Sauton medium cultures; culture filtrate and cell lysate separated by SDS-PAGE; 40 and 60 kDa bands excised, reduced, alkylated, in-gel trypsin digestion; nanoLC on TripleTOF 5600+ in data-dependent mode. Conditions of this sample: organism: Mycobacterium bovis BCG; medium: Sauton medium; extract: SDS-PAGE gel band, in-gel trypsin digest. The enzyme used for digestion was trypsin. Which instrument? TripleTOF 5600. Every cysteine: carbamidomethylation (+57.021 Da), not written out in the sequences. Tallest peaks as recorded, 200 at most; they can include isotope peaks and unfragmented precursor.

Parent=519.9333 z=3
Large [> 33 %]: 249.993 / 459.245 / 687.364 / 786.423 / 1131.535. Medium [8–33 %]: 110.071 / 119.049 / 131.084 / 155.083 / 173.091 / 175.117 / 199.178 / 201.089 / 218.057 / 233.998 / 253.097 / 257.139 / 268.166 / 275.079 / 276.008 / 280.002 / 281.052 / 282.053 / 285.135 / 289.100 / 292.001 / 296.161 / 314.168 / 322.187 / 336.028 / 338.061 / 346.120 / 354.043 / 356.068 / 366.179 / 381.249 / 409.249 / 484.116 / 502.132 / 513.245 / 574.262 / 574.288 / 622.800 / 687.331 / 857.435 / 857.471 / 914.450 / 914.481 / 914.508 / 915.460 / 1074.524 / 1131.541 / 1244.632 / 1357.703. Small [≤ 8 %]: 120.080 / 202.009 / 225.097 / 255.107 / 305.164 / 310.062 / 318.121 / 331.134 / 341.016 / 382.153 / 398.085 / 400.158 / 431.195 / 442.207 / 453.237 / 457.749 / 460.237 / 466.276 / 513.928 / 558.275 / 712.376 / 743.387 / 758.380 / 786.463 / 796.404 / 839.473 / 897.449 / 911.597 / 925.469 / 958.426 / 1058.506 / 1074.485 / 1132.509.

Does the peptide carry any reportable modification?
Modifications to report: none.

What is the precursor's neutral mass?
1556.778 Da; that is (m/z − 1.00728) times 3.

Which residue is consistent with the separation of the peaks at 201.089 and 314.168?
Delta = 113.079; match: leucine or isoleucine (L/I) (residue mass 113.084).

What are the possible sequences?
EALLGCGAVLDHFR (confident, 99%)

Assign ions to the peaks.
* 175.117 = y1
* 322.187 = y2
* 459.245 = y3
* 574.262 = y4
* 687.364 = y5
* 786.423 = y6
* 857.471 = y7
* 914.481 = y8
* 457.749 = y8^2+
* 1074.524 = y9
* 1131.535 = y10
* 1244.632 = y11
* 622.800 = y11^2+
* 1357.703 = y12
* 453.237 = y12^3+
* 201.089 = b2
* 314.168 = b3
* 305.164 = y2-NH3
* 442.207 = y3-NH3
* 839.473 = y7-H2O
* 897.449 = y8-NH3
* 296.161 = b3-H2O
* 409.249 = b4-H2O
* 466.276 = b5-H2O
* 173.091 = a2
* 513.928 = parent-H2O^3+
* 218.057 = int(GC)
* 225.097 = int(DH-CO)
* 253.097 = int(DH)
* 257.139 = int(HF-CO)
* 275.079 = int(GCG)
* 285.135 = int(HF)
* 289.100 = int(CGA)
* 346.120 = int(GCGA)
* 366.179 = int(LDH)
* 400.158 = int(DHF)
* 513.245 = int(LDHF)
* 110.071 = imm H
* 120.080 = imm F